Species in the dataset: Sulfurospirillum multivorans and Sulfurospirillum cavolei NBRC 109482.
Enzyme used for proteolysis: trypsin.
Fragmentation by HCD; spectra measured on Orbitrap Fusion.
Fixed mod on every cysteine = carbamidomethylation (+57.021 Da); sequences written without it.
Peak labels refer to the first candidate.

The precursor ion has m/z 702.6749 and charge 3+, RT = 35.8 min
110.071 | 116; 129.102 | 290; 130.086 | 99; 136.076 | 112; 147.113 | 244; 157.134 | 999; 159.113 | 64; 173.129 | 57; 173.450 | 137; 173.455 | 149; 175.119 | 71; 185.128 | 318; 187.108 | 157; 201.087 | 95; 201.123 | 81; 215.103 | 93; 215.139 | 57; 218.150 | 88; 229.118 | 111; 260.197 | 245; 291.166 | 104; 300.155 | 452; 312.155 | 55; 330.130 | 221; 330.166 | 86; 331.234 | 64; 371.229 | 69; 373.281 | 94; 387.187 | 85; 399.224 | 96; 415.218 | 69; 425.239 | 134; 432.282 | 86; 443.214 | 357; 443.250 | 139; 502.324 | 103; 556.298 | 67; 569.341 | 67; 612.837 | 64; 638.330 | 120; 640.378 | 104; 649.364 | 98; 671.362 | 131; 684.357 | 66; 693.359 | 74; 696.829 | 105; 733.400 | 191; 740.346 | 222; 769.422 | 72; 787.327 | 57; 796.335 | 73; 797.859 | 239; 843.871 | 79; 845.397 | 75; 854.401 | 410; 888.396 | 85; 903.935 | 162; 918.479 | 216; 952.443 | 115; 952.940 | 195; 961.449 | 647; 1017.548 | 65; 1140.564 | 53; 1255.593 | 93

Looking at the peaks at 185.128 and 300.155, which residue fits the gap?
The peaks are 115.027 apart, matching aspartate (D) with residue mass 115.027.

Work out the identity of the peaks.
y1 = 147.113; y2 = 218.150; y3 = 331.234; y4 = 432.282; y5 = 569.341; y6 = 640.378; y7 = 769.422; y10 = 1140.564; y11 = 1255.593; y12^2+ = 696.829; y13^2+ = 740.346; y14^2+ = 797.859; y15^2+ = 854.401; y16^2+ = 903.935; y17^2+ = 961.449; b2 = 185.128; b3 = 300.155; b4 = 399.224; b16^2+ = 888.396; y1-H2O = 129.102; y1-NH3 = 130.086; y2-NH3 = 201.123; y15-H2O^2+ = 845.397; y17-H2O^2+ = 952.443; y17-NH3^2+ = 952.940; a2 = 157.134; a4 = 371.229; int. DV-CO = 187.108; int. EA = 201.087; int. DV = 215.103; int. TI = 215.139; int. ID = 229.118; int. VLDS = 415.218; int. DVLD = 443.214; Imm-H = 110.071

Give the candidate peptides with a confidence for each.
AIDVLDSHDENQEAHTIAK (99%)

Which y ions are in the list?
y1, y2, y3, y4, y5, y6, y7, y10, y11, y12, y13, y14, y15, y16 and y17.